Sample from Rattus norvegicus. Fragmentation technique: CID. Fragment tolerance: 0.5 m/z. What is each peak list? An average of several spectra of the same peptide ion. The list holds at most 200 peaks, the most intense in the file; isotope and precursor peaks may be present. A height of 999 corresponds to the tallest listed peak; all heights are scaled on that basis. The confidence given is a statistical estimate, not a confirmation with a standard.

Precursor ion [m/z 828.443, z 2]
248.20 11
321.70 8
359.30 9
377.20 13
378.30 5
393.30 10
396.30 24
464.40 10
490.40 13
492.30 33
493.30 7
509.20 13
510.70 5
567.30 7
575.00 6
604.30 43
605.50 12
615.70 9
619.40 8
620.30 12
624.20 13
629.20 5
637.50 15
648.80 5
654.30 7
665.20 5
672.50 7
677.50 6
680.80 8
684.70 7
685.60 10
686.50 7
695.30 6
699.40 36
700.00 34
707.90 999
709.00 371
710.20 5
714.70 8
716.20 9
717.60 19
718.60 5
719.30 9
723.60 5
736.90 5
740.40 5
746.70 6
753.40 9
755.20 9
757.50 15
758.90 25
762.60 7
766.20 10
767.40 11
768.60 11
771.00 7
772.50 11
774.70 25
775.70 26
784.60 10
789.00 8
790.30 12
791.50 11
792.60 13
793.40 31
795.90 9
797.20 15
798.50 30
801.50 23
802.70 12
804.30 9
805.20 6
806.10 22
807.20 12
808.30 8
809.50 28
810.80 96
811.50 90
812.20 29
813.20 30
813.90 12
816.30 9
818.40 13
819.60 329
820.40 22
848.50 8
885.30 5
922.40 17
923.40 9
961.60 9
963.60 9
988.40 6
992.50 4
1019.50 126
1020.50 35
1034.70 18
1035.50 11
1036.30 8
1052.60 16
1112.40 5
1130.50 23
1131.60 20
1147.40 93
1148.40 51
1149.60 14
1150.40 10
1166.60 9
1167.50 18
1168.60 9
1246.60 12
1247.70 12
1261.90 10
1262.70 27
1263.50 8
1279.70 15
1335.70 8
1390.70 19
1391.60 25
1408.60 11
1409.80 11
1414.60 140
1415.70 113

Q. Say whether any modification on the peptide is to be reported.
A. No modifications to list.

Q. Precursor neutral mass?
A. 1654.871 Da, where the mass equals 2 times (m/z − 1.00728).

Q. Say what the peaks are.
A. 604.30 y5 | 1019.50 y9 | 1147.40 y10 +Q | 1414.60 y13 +PAV | 707.90 y13++ | 1130.50 y10-NH3 | 492.30 b5-NH3 | 1262.70 b12-NH3 | 1391.60 b13-NH3 | 819.60 p-H2O++ | 493.30 b5-NH3 isotope | 1020.50 y9 isotope | 1131.60 y10-NH3 isotope | 1263.50 b12-NH3 isotope | 1415.70 y13 isotope

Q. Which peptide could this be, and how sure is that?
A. {"QIPAVQGNMINLETK": "99%"}